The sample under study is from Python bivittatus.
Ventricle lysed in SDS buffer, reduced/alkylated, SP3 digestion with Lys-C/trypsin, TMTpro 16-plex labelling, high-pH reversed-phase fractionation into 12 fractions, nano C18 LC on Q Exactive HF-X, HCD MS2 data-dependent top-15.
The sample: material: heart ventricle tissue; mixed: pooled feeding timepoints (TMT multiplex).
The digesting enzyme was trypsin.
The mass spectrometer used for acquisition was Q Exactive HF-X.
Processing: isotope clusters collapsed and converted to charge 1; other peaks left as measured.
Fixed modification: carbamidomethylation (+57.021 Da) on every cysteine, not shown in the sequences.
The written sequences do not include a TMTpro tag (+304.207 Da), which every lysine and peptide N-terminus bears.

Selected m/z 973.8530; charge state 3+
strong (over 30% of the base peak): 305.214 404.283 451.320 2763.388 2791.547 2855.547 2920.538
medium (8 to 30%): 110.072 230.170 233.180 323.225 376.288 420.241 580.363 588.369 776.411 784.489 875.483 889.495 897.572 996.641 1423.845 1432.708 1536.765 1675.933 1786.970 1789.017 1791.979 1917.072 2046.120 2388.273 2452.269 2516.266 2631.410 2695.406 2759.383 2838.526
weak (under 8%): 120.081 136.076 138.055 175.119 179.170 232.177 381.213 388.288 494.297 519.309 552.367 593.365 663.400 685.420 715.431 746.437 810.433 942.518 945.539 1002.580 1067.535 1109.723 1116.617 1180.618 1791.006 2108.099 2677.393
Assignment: VPSPVLVLQADHDLQEM[+15.9949]M[+15.9949]EK
ID confidence: 99%
Mods: oxidation on M17 and oxidation on M18; Calculated mass: 2918.5379 Da; Matched intensity: 46%; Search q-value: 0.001; Species: Python bivittatus
Identified fragments:
- imm H, 110.072
- cleaved tag, 305.214
- a(1), 376.288
- int(PSPV), 381.213
- b(1), 404.283
- y(1), 451.320
- int(PSPVL), 494.297
- y(2), 580.363
- b(3), 588.369
- int(PSPVLV), 593.365
- y(3)-CH4SO, 663.400
- b(4), 685.420
- b(5), 784.489
- y(4)-CH4SO, 810.433
- b(6), 897.572
- b(7), 996.641
- y(6)-CH4SO, 1067.535
- b(8), 1109.723
- y(7)-CH4SO, 1180.618
- b(11), 1423.845
- y(9)-CH4SO, 1432.708
- b(13), 1675.933
- b(14), 1789.017
- b(15), 1917.072
- b(16), 2046.120
- y(19)-CH4SO, 2452.269
- y(19), 2516.266